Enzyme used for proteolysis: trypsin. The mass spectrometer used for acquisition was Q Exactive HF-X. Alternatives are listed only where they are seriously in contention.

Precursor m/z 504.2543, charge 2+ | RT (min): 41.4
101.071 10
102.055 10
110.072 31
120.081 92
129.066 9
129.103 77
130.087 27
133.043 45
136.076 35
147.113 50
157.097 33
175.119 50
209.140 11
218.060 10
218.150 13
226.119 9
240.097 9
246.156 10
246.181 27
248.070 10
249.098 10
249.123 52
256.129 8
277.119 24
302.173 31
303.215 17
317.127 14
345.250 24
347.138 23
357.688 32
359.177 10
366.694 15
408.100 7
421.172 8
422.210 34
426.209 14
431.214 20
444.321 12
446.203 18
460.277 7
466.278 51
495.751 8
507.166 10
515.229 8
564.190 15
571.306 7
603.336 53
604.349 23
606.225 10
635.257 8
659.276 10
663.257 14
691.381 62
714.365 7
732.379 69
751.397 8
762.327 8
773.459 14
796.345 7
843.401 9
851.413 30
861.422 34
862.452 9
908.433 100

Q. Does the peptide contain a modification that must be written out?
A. Yes. Present: carbamidomethylation on C3 and carbamidomethylation on C5.

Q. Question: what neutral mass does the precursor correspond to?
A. The expression (m/z − 1.00728) × 2 evaluates to 1006.494 Da.

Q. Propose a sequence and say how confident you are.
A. VGC(cam)SC(cam)VVVK - 0.99

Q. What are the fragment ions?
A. 147.113 [y1], 246.181 [y2], 345.250 [y3], 444.321 [y4], 604.349 [y5], 691.381 [y6], 851.413 [y7], 426.209 [y7++], 908.433 [y8], 157.097 [b2], 317.127 [b3], 564.190 [b5], 663.257 [b6], 762.327 [b7], 130.087 [y1-NH3], 446.203 [y8-NH3++], 129.103 [a2], 347.138 [internal SC(cam)V], 359.177 [internal C(cam)VV], 408.100 [internal C(cam)SC(cam)], 507.166 [internal C(cam)SC(cam)V], 133.043 [imm. C(cam)]

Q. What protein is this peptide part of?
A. 40S ribosomal protein S12 (DPMN_089879, A0A9D4KXU1, Dreissena polymorpha), residues 115 to 123.